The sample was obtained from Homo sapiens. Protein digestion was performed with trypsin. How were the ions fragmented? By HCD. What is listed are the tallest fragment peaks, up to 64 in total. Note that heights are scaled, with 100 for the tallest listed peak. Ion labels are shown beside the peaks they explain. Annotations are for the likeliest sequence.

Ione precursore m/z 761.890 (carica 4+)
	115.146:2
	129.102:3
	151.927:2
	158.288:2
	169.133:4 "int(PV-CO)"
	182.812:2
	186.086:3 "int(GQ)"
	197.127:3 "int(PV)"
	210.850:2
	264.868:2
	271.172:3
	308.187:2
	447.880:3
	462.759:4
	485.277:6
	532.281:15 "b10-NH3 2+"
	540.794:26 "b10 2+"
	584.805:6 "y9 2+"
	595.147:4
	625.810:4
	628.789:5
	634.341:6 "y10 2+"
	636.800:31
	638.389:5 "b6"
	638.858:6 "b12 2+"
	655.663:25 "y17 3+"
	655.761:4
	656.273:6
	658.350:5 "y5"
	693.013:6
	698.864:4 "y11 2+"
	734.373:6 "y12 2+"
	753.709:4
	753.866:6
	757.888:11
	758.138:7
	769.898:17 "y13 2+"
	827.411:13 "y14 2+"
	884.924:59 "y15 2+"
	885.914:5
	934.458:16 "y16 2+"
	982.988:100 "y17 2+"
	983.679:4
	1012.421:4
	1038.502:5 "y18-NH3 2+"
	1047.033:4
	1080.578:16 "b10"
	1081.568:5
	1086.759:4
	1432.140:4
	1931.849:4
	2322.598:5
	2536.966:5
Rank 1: KGKPNIGQEQPVDDAAEVPQREPEKER (confidence 90%)
Modified residues: none
Formula: C128H210N40O46
Share of listed intensity explained: 67%
Backbone bonds with an ion: 11 of 26
Protein match: Protein OS-9 (OS9, Q13438)
Precursor neutral mass: 3043.531 Da